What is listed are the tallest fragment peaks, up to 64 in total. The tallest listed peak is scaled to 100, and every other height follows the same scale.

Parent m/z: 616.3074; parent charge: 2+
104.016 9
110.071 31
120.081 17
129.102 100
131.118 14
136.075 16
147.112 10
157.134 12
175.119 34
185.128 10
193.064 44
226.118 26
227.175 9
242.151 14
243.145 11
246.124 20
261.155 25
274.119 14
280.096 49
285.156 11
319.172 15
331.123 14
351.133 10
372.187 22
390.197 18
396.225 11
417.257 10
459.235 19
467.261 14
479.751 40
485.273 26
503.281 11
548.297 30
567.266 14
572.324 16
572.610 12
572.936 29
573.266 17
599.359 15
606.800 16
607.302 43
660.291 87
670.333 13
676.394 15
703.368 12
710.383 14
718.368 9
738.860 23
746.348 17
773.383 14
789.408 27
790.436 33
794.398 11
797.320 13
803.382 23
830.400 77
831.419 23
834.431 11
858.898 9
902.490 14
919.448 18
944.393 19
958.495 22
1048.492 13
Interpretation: SWKGIPEDGSR (0.75); SWKGLPEDGSR (0.20)
I/L variants: identical fragment masses.
Labelled peaks, assuming the first: y_6 (660.291); y_8 (830.400); p-H2O++ (607.302); y_9++ (479.751); y_1 (175.119); y_9 (958.495); a_2 (246.124); b_4 (459.235); b_5 (572.324); y_3 (319.172); b_2 (274.119); y_7 (773.383)

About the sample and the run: Organism(s): Akkermansia muciniphila ATCC BAA-835. Conditions of this sample: strain: MucT (ATCC BAA-835); material: cells; medium: basal medium; treatment: vehicle control; time: 21 h. Proteolysis was carried out with trypsin. The mass spectrometer used was Orbitrap Exploris 480, with HCD as the fragmentation method.